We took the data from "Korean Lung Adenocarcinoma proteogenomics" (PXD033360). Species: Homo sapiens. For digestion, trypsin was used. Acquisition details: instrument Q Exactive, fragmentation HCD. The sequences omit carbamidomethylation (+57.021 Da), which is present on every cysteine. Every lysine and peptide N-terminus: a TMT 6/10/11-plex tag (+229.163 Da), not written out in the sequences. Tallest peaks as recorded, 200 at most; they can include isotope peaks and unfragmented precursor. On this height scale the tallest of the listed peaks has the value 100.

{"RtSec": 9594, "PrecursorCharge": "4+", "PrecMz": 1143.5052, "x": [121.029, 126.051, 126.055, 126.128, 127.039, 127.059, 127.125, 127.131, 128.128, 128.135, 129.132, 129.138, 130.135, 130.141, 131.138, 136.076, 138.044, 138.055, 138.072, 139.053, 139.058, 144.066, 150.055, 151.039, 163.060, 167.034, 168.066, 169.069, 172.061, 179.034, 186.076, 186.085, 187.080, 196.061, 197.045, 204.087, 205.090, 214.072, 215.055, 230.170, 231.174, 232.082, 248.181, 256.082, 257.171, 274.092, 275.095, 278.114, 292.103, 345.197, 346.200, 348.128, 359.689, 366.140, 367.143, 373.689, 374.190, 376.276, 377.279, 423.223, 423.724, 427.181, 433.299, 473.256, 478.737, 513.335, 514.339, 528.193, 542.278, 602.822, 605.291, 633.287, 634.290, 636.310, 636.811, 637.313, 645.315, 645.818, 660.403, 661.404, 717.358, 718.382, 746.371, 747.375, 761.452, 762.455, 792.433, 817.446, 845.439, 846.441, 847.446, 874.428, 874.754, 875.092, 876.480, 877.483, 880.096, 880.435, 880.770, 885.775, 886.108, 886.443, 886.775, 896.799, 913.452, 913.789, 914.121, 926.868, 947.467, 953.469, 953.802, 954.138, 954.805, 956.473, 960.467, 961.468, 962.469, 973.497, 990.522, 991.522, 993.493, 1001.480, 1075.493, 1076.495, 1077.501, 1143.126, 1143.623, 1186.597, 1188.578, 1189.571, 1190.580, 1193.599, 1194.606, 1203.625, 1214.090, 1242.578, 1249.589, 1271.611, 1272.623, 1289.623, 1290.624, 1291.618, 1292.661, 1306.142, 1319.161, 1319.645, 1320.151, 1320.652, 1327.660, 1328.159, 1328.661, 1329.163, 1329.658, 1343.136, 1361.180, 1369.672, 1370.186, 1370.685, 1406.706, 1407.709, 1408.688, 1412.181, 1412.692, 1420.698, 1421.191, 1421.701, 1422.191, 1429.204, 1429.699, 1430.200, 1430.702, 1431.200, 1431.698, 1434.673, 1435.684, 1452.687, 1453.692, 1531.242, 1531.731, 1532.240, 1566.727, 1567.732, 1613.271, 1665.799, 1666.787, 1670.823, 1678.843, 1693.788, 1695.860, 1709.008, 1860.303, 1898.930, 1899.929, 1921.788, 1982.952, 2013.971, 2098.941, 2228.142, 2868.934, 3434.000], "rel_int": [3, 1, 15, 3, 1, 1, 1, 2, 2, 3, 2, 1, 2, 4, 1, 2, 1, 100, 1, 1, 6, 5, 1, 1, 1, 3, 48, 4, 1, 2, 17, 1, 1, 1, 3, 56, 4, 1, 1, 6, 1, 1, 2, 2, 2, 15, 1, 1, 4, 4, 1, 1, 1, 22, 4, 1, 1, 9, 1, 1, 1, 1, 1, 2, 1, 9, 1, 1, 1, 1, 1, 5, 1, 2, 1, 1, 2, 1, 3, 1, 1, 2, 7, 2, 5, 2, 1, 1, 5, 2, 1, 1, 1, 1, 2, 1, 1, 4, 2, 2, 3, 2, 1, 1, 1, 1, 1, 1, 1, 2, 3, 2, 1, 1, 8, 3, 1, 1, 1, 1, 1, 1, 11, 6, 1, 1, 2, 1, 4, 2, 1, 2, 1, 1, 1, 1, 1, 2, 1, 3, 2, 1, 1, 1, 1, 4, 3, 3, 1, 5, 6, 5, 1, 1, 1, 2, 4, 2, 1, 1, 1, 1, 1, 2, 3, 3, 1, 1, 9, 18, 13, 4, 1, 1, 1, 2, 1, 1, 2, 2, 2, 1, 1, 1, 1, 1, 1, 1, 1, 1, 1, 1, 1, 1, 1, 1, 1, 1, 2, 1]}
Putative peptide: DQCIVDDITYNVN(+1913.68)DTFHK at M+2
Confidence: 90%
Molecular formula: C183[13C]8H300N32[15N]2O91S | Calculated monoisotopic mass: 4567.9822 Da | Backbone bonds with an ion: 17 of 17 | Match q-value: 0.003 | Source protein: Fibronectin (FN1, P02751) | Protein's organism: Homo sapiens | Neutral mass: 4569.992 Da (M+2 peak) | Order not shown by the fragments: none
Fragment annotation: 126.128 = reporter, 127.125 = reporter, 127.131 = reporter, 128.128 = reporter, 128.135 = reporter, 129.132 = reporter, 129.138 = reporter, 130.135 = reporter, 130.141 = reporter, 131.138 = reporter, 136.076 = imm(Y), 138.055 = HexNAc fragment, 139.058 = HexNAc fragment isotope, 144.066 = HexNAc fragment, 168.066 = HexNAc-2H2O, 169.069 = HexNAc-2H2O isotope, 186.076 = HexNAc-H2O, 187.080 = HexNAc-H2O isotope, 204.087 = HexNAc, 205.090 = HexNAc isotope, 230.170 = whole tag, 231.174 = whole tag isotope, 257.171 = y2++, 274.092 = NeuAc-H2O, 275.095 = NeuAc-H2O isotope, 278.114 = int YN, 292.103 = NeuAc, 345.197 = b1+, 346.200 = b1+ isotope, 366.140 = HexHexNAc, 367.143 = HexHexNAc isotope, 376.276 = y1+, 377.279 = y1+ isotope, 473.256 = b2+, 513.335 = y2+, 514.339 = y2+ isotope, 605.291 = a3+, 633.287 = b3+, 634.290 = b3+ isotope, 660.403 = y3+, 661.404 = y3+ isotope, 746.371 = b4+, 747.375 = b4+ isotope, 761.452 = y4+, 762.455 = y4+ isotope, 817.446 = a5+, 845.439 = b5+, 846.441 = b5+ isotope, 847.446 = b5+ 2nd isotope, 876.480 = y5+, 877.483 = y5+ isotope, 885.775 = Y0+++, 886.108 = Y0+++ isotope, 886.443 = Y0+++ 2nd isotope, 886.775 = Y0+++ 3rd isotope, 953.469 = Y1+++, 953.802 = Y1+++ isotope, 954.138 = Y1+++ 2nd isotope, 960.467 = b6+, 961.468 = b6+ isotope, 962.469 = b6+ 2nd isotope, 990.522 = y6+, 991.522 = y6+ isotope, 1075.493 = b7+, 1076.495 = b7+ isotope, 1077.501 = b7+ 2nd isotope, 1188.578 = b8+, 1203.625 = y8+, 1271.611 = b9-H2O+, 1272.623 = b9-H2O+ isotope, 1289.623 = b9+, 1290.624 = b9+ isotope, 1291.618 = b9+ 2nd isotope, 1328.159 = Y0++, 1328.661 = Y0++ isotope, 1329.163 = Y0++ 2nd isotope, 1329.658 = Y0++ 3rd isotope, 1429.699 = Y1++, 1430.200 = Y1++ isotope, 1430.702 = Y1++ 2nd isotope, 1431.200 = Y1++ 3rd isotope, 1434.673 = b10-H2O+, 1435.684 = b10-H2O+ isotope, 1452.687 = b10+, 1453.692 = b10+ isotope, 1566.727 = b11+, 1567.732 = b11+ isotope, 1665.799 = b12+